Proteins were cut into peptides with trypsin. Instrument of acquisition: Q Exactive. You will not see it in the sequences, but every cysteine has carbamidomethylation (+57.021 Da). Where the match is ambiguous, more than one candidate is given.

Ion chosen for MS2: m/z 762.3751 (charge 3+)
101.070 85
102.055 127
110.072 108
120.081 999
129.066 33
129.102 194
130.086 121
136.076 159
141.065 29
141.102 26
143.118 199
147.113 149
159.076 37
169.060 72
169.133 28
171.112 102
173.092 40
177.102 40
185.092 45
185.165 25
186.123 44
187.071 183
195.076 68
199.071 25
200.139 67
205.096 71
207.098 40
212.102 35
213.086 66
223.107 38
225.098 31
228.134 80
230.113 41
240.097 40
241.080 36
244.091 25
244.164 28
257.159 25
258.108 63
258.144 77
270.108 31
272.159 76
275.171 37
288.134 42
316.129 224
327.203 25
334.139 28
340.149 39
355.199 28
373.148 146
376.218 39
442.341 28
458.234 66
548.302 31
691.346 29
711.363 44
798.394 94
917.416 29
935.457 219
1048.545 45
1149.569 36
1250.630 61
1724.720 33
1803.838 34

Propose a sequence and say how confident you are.
1. EGFGIETGLMTTIHSYTATQK 99%

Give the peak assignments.
m/z 101.070: Imm-Q
m/z 102.055: a1
m/z 110.072: Imm-H
m/z 120.081: Imm-F
m/z 129.102: y1-H2O
m/z 130.086: y1-NH3
m/z 136.076: Imm-Y
m/z 143.118: int. GI-CO
m/z 147.113: y1
m/z 159.076: a2
m/z 169.060: b2-H2O
m/z 171.112: int. GI
m/z 173.092: int. TA
m/z 177.102: int. GF-CO
m/z 187.071: b2
m/z 205.096: int. GF
m/z 212.102: int. TQ-H2O
m/z 225.098: int. HS
m/z 230.113: int. TQ
m/z 257.159: y2-H2O
m/z 258.144: y2-NH3
m/z 272.159: int. TGL
m/z 275.171: y2
m/z 316.129: b3-H2O
m/z 334.139: b3
m/z 373.148: b4-H2O
m/z 376.218: y3
m/z 548.302: y5
m/z 691.346: y12^2
m/z 711.363: y6
m/z 798.394: y7
m/z 935.457: y8
m/z 1048.545: y9
m/z 1250.630: y11

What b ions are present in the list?
b2 and b3.